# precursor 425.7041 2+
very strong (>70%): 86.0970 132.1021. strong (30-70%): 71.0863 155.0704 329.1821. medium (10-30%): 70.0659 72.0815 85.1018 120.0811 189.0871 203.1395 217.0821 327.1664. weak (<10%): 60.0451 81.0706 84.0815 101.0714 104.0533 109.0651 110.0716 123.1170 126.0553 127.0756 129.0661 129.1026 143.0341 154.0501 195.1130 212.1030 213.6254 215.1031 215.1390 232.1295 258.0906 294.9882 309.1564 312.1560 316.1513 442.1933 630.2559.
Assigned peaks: 86.0970: Imm-L/I, 132.1021: y1, 217.0821: b2, 72.0815: Imm-V, 189.0871: a2, 203.1395: y2, 104.0533: Imm-M, 129.0661: int(GA), 316.1513: b3, 442.1933: b5-H2O, 101.0714: int(GA-CO), 60.0451: a1, 630.2559: b7-H2O
Candidate: SEVGSMGAL
Est. probability: 0.90
Modified residues: none
Chemical formula: C34H59N9O14S
Mass error: +4.0 ppm
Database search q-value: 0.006
Species: Homo sapiens
Residues whose order the peaks leave open: S1-E2, G4-G7

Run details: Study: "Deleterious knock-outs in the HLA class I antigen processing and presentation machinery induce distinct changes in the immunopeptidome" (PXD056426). This sample is of Homo sapiens origin. The study examines how knocking out single genes of the HLA class I antigen processing and presentation machinery (B2M, TAP1, TAP2, TAPBP, IRF2, PDIA3, ERAP1, GANAB, SPPL3, CANX, CALR) in isogenic HAP1 cells changes the presented immunopeptidome compared with wild type cells. Three biological replicates per clone were immunoprecipitated for HLA-I peptides and measured by DDA and DIA, alongside shotgun proteomics. Conditions of this sample: strain: HAP1; material: cultured cells; extract: HLA class I immunopeptides (W6/32 immunoprecipitation). Undigested sample; no protease applied. Setup: Q Exactive HF, HCD.